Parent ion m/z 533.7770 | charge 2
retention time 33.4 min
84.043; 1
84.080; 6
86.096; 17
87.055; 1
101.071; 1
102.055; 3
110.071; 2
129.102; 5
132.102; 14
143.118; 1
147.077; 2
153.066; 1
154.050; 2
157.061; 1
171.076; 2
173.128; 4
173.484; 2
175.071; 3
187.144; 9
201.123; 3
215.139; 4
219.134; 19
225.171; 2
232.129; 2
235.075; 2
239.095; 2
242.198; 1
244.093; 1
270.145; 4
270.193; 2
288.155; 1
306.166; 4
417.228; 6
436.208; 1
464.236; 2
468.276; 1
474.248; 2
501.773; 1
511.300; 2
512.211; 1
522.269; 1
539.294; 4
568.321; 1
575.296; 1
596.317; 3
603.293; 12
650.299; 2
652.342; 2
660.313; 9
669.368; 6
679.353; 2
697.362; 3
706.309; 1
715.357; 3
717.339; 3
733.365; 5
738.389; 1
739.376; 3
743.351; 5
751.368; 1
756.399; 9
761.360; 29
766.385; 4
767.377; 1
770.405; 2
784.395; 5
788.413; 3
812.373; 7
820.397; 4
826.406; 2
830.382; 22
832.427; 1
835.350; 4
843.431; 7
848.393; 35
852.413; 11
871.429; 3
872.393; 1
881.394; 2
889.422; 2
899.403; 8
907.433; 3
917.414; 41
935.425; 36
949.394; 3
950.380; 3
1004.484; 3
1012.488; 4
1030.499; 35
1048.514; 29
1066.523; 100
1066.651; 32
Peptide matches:
1) TLTKQDTM[Oxidation]L (90%)
PTMs: oxidation on M8; Calculated monoisotopic mass: 1065.5376 Da; Precursor error: +1.7 ppm; Share of listed intensity explained: 11%; Bonds covered: 4 of 8; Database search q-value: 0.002; From protein: BTB/POZ domain-containing adapter for CUL3-mediated RhoA degradation protein 3 (KCTD10, Q9H3F6); Position in protein: 49-57; Stretches of unproven order: T1-L2, K4-T7
Peak annotations: 132.102 = y(1) +L | 751.368 = y(6) | 852.413 = y(7) +T | 215.139 = b(2) +TL | 788.413 = b(7) | 474.248 = y(8)-H2O++ | 770.405 = b(7)-H2O | 187.144 = a(2) | 84.043 = imm Q-NH3 | 84.080 = imm K-NH3 | 86.096 = imm L/I | 101.071 = imm Q

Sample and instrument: The sample material stems from Homo sapiens. Experimental condition: run type: fraction series; strain: SK-N-MC expressing HLA-A*02:01; material: cells; health: Ewing sarcoma; treatment: untreated; extract: HLA class I peptides (bb7.2 immunoprecipitation); fraction: 6. The peptides went into the measurement without being digested by a protease. Acquisition instrument: Orbitrap Fusion.